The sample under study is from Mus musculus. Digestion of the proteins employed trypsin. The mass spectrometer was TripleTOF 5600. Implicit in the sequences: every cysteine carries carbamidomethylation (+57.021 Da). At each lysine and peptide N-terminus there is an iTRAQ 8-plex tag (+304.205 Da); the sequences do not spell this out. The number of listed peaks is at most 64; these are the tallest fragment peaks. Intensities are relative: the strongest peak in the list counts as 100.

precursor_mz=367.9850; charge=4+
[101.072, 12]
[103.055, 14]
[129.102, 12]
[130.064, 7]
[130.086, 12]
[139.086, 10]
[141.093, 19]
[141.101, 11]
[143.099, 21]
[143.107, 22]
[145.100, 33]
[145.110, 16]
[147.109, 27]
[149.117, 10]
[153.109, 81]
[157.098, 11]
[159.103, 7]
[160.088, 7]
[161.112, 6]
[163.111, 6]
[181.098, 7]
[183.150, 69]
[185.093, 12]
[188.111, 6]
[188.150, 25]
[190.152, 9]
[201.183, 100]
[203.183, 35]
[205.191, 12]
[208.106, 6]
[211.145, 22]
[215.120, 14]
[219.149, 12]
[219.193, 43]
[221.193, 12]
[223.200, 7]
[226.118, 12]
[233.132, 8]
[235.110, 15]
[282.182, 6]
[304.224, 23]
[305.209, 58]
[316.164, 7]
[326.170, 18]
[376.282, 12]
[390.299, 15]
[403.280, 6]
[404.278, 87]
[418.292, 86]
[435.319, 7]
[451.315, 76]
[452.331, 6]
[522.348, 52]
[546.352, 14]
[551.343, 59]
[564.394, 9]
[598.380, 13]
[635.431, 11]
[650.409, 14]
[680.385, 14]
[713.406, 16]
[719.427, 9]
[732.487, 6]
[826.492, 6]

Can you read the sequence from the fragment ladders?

Since the precursor at m/z 367.9850 has charge 4+, its neutral mass is 1467.911 Da.

y series | from C-terminus | start H2O + H+ (19.018):
y1 451.315: +432.297 = K(+304.21)
y2 522.348: +71.033 = A
y3 635.431: +113.083 = L/I
y4 732.487: +97.056 = P
Subtracting the last y ion from MH+: 736.43 = unidentified residues

b series | from N-terminus | start H+ (1.007):
b1 404.278: +403.271 = V with the terminal +304.21
b2 551.343: +147.065 = F
b3 650.409: +99.066 = V

From b 650.409, y 732.487 and the neutral mass: 87.03 = S

Peptide match VFVSPLAK; calc. mass 1467.927 Da. The mass differences alone cannot distinguish L from I.

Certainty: 99%
Matched peaks:
ion	m/z
b1	404.278
y1	451.315
b2	551.343
tag ion	305.209
y2	522.348
b3	650.409
a1	376.282
y3	635.431
b4-H2O	719.427
y4	732.487